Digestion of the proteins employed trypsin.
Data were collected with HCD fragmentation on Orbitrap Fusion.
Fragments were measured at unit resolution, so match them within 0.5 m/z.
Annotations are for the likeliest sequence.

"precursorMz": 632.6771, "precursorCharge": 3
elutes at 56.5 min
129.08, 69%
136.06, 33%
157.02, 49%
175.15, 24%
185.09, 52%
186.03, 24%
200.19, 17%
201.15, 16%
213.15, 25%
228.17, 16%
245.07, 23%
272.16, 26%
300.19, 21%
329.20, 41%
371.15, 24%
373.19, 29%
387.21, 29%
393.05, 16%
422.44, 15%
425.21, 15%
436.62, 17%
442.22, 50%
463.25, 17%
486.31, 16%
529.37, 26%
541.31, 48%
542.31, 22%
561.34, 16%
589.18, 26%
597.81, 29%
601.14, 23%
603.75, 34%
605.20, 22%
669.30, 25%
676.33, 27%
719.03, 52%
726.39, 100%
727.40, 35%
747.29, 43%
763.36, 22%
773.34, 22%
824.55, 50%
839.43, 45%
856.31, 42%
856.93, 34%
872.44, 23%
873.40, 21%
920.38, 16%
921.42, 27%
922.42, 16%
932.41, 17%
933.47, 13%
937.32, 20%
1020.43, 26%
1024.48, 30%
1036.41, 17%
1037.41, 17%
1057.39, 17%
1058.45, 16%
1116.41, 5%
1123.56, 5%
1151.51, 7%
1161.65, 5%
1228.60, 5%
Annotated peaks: y1 = 175.15, y2 = 272.16, y3 = 329.20, y4 = 442.22, y5 = 541.31, y7 = 726.39, y8 = 839.43, y10 = 1024.48, y11 = 1123.56, y14²⁺ = 763.36, y16²⁺ = 856.31, y17³⁺ = 603.75, b2 = 185.09, b3 = 300.19, b4 = 371.15, b7 = 773.34, b7²⁺ = 387.21, b8 = 872.44, b8²⁺ = 436.62, b10 = 1057.39, b10²⁺ = 529.37, y4-NH3 = 425.21, b14-H2O²⁺ = 719.03, a2 = 157.02, y6 or b13-H2O²⁺ = 669.30, y5 M+1 = 542.31, y7 M+1 = 727.40
Rank 1: SPDAM[+15.9949]RVVGQLGQVLGPR
Reliability: high, 99%
Share of listed intensity explained: 52%
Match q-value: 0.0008
Measured neutral mass: 1895.009 Da